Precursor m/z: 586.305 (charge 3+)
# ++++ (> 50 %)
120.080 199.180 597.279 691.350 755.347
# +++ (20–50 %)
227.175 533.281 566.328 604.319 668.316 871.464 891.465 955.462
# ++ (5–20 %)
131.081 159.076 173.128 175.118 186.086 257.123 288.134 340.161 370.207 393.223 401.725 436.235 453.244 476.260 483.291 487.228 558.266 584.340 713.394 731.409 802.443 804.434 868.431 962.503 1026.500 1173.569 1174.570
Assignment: ILGGAATFASLSAGM[Oxidation]FAR 99%
Chemical formula: C78H125N21O23S
Explained intensity: 91%
Cleavages seen: 11 of 17
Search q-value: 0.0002
Neutral mass: 1755.893 Da
Order taken from the database: G3-A6, G14-M15, F16-A17
Annotation:
175.118 → y1
393.223 → y3
597.279 → y5
668.316 → y6
755.347 → y7
868.431 → y8
955.462 → y9
1026.500 → y10
1173.569 → y11
227.175 → b2
483.291 → b6
584.340 → b7
731.409 → b8
802.443 → b9
476.260 → y4-64
533.281 → y5-64
604.319 → y6-64
691.350 → y7-64
804.434 → y8-64
891.465 → y9-64
962.503 → y10-64
566.328 → b7-18
713.394 → b8-18
871.464 → b10-18
199.180 → a2
131.081 → internal AS-28
159.076 → internal AS
186.086 → internal GGA
257.123 → internal GGAA
120.080 → Imm-F
1174.570 → y11 isotope

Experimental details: The sample comes from Nitrososphaera viennensis EN76. Conditions of this sample: strain: EN76; material: membrane protein complex (ammonia monooxygenase band); treatment: DSSO cross-linking; medium: freshwater medium with ammonium chloride and pyruvate, continuous culture; extract: DDM membrane extract, BN-PAGE band 7. Proteins were subjected to digestion with trypsin. Instrument and fragmentation method: Q Exactive HF, HCD.